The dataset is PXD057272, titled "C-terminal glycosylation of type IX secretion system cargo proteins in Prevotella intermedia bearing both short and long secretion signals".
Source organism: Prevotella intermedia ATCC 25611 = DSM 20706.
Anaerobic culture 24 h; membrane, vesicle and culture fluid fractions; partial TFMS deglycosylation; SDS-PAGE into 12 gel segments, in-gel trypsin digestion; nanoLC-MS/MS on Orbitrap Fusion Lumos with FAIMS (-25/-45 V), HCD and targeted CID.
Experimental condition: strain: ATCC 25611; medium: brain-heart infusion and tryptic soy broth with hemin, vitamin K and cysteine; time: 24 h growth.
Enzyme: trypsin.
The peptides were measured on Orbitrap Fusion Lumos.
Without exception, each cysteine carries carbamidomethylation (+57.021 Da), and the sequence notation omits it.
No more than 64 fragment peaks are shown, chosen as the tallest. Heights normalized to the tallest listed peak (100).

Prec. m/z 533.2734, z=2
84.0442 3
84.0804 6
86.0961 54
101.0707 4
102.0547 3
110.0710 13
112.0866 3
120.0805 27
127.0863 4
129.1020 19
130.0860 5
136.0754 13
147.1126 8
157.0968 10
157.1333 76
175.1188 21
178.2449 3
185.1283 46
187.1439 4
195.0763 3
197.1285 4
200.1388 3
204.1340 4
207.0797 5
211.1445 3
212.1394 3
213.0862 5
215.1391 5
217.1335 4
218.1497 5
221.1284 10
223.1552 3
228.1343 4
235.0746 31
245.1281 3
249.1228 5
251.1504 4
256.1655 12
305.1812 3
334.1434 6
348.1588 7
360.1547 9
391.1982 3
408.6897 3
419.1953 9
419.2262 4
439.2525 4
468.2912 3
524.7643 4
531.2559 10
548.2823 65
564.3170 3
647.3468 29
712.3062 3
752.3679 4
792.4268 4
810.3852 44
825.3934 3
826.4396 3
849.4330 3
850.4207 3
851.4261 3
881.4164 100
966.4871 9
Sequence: ALAM[Dioxidation]VPFER, probability 90%
Mods: dioxidation on M4
Chemical formula: C47H76N12O14S
Monoisotopic mass: 1064.5325 Da
Mass error: -0.2 ppm
Matched intensity: 73%
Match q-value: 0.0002
Order taken from the database: A1-L2, P6-E8
Fragment ions:
ion	m/z
immonium E-H2O	84.04
immonium L/I	86.10
immonium E	102.05
immonium R-NH3	112.09
immonium F	120.08
a(2)	157.13
y(1)	175.12
b(2)	185.13
VP internal	197.13
AM[Dioxidation]-CO internal	207.08
PF-CO internal	217.13
AM[Dioxidation] internal	235.07
PF internal	245.13
b(3)	256.17
AM[Dioxidation]V internal	334.14
LAM[Dioxidation] internal	348.16
a(4)	391.20
b(4)	419.20
p-NH3++	524.76
y(4)-NH3	531.26
y(4)	548.28
y(5)	647.35
y(6)	810.39
y(7)	881.42